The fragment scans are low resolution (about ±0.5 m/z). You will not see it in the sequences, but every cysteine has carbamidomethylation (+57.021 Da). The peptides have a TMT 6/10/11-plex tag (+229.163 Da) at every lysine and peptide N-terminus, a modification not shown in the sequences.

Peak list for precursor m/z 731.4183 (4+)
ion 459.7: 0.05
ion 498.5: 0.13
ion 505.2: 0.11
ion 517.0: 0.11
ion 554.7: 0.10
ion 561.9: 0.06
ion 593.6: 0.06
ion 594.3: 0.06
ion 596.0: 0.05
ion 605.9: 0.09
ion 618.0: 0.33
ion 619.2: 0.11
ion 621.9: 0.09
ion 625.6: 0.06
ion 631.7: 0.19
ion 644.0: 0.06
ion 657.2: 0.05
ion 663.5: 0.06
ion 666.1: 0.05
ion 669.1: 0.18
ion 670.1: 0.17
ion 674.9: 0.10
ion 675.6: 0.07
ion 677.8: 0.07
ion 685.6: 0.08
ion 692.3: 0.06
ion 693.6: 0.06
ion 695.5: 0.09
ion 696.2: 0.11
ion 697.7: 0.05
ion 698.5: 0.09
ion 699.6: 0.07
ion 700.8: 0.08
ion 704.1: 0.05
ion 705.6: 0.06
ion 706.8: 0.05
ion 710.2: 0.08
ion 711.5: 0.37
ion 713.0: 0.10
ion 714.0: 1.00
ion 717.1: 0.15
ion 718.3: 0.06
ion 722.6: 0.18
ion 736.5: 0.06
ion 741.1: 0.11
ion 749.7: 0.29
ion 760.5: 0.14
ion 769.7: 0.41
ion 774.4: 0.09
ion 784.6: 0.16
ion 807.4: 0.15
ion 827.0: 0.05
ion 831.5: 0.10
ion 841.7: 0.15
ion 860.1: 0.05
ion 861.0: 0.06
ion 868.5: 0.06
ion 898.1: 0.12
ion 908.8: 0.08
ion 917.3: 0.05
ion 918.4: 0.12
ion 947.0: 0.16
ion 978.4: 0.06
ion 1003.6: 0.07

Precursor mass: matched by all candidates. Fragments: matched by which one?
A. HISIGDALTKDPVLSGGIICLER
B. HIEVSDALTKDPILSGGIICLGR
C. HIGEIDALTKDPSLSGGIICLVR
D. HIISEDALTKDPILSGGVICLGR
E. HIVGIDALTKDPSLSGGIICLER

Final answer: D, HIISEDALTKDPILSGGVICLGR.

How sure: confident, 99%
Annotation: 505.2 -> y4, 618.0 -> y5, 774.4 -> y7, 831.5 -> y8, 918.4 -> y9, 498.5 -> b7++, 554.7 -> b8++, 841.7 -> b11++, 947.0 -> b13++, 898.1 -> b21+++, 619.2 -> y5 iso1